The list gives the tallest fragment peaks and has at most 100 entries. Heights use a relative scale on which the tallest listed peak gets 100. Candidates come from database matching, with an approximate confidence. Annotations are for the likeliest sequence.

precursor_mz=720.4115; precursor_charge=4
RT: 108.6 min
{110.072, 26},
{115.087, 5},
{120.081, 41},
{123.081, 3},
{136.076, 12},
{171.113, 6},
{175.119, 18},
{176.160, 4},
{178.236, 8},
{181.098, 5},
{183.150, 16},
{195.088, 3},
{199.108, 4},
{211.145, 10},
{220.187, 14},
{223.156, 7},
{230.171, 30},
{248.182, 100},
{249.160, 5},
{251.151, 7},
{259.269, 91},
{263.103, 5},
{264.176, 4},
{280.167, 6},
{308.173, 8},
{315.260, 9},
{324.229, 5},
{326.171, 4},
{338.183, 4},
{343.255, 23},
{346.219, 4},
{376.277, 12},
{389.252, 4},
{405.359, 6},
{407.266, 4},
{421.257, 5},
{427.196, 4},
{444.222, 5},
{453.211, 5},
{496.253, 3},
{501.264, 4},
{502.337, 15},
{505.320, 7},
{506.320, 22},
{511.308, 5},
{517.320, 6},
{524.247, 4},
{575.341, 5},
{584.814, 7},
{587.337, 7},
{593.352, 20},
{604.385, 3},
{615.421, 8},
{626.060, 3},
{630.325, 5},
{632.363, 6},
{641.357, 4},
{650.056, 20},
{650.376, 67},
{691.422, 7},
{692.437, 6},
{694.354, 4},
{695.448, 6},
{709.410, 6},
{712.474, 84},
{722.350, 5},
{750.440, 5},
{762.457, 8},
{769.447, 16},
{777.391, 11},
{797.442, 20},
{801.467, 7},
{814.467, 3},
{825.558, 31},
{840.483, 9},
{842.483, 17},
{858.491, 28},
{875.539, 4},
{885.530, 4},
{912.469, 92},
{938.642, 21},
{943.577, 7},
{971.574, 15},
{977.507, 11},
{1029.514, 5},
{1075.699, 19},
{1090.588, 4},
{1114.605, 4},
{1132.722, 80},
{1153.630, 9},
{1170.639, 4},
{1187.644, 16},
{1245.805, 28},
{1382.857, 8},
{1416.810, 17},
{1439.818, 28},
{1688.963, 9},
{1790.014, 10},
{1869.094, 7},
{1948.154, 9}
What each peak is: 175.119 y1, 389.252 y3, 502.337 y4, 615.421 y5, 712.474 y6, 825.558 y7, 938.642 y8, 1075.699 y9, 1132.722 y10, 1245.805 y11, 1382.857 y12, 343.255 b1, 506.320 b2, 593.352 b3, 650.376 b4, 797.442 b5, 912.469 b6, 695.448 y6-17, 575.341 b3-18, 632.363 b4-18, 315.260 a1, 769.447 a5, 1439.818 prec^2+, 171.113 internal-IG, 181.098 internal-PT-18, 183.150 internal-LP-28, 195.088 internal-GH, 199.108 internal-PT, 211.145 internal-LP, 223.156 internal-LH-28, 251.151 internal-LH, 263.103 internal-FD, 308.173 internal-HIG, 324.229 internal-LLP, 338.183 internal-SLH, 421.257 internal-LHIG, 453.211 internal-DSLH, 110.072 H immonium, 120.081 F immonium, 136.076 Y immonium, 230.171 cleaved tag
Top candidate: [+229.1629]-LYSGFDPTADSLHIGHLLPILTLR
Estimated probability: 90%
Mods: a TMT 6/10/11-plex tag on the N-terminus | Molecular formula: C131[13C]4H213N32[15N]O36 | Error: +7.4 ppm | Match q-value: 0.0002 | Source protein: Tyrosine--tRNA ligase 1 (tyrS1, P22326) | Precursor neutral mass: 2877.617 Da

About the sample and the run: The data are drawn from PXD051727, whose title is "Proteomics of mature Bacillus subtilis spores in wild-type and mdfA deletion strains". Sample: Bacillus subtilis PY79. Recorded for this sample: strain: PY79; material: mature spores; extract: high pH reversed-phase peptide fraction; fraction: 8. The sample was digested using trypsin. The spectra were recorded on Orbitrap Fusion.